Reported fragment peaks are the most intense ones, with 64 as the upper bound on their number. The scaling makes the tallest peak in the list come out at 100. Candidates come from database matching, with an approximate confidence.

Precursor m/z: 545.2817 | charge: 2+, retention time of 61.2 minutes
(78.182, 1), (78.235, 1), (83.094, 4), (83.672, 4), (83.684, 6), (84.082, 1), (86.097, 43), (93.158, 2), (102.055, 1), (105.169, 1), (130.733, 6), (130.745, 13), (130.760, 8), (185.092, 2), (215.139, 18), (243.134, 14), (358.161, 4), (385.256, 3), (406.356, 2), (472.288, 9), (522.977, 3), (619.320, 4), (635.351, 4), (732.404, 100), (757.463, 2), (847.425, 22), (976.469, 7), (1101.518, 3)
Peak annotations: 385.26 is y3, 472.29 is y4, 635.35 is y5, 732.40 is y6, 847.43 is y7, 976.47 is y8, 243.13 is b2, 358.16 is b3, 215.14 is a2, 185.09 is int. SP, 86.10 is imm(L/I), 102.06 is imm(E)
Possible identities: {"IEDPYSPRI": "99%"}
Modified residues: none | Error: -1.3 ppm | Organism: Homo sapiens

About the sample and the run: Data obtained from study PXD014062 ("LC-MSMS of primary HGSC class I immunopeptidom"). Organism(s): Homo sapiens. Survey of the MHC class I immunopeptidome of primary high-grade serous ovarian cancer tumors to find tumor-specific antigens, including those from non-exonic and aberrantly expressed sequences. Each tumor was analysed separately, with some tumors injected twice; there are no treatment or control groups. Enzyme: none (no digestion step). Instrument | Q Exactive HF.